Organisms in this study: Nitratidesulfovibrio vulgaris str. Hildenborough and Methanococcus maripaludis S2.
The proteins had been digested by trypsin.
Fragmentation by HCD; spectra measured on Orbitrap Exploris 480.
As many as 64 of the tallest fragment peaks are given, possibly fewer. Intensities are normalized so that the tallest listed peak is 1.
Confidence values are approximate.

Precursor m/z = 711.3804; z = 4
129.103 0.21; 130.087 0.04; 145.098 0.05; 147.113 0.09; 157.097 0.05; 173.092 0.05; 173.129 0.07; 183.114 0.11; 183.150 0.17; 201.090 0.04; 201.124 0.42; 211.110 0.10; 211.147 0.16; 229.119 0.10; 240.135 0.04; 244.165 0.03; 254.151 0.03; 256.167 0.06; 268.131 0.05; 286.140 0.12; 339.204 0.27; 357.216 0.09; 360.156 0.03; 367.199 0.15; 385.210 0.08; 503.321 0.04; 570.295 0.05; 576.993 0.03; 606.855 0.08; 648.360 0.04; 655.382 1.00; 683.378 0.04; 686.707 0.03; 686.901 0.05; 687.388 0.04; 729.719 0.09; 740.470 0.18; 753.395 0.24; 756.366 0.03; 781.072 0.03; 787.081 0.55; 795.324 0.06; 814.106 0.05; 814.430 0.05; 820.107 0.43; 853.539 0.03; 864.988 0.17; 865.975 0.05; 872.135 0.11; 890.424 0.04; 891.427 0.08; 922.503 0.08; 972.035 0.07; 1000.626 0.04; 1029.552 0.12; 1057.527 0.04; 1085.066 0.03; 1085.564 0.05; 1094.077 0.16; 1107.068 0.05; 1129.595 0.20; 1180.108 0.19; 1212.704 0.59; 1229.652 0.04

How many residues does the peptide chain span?
Residues: 27.

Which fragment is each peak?
147.113 is y1 | 503.321 is y5 | 686.901 is y12++ | 864.988 is y16++ | 576.993 is y16+++ | 922.503 is y17++ | 972.035 is y18++ | 648.360 is y18+++ | 1029.552 is y19++ | 686.707 is y19+++ | 1094.077 is y20++ | 729.719 is y20+++ | 1129.595 is y21++ | 753.395 is y21+++ | 1180.108 is y22++ | 787.081 is y22+++ | 1229.652 is y23++ | 820.107 is y23+++ | 872.135 is y25+++ | 229.119 is b2 | 286.140 is b3 | 385.210 is b4 | 129.103 is y1-H2O | 130.087 is y1-NH3 | 1085.066 is y20-H2O++ | 1085.564 is y20-NH3++ | 211.110 is b2-H2O | 268.131 is b3-H2O | 367.199 is b4-H2O | 201.124 is a2 | 357.216 is a4 | 145.098 is TA-CO internal | 157.097 is VG internal | 173.092 is TA internal | 201.090 is AE internal | 256.167 is VGV internal

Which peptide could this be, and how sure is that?
EVGVVTAEDVDGLADRIVERTDGLSVK - firm, 99%
Another precursor seems to contribute: LPPDFIPVLVGQK/2 at m/z 711.93, with 211.147 is b2 | 570.295 is b5 | 683.378 is b6 | 740.470 is y7 | 1000.626 is y9 | 1212.704 is y11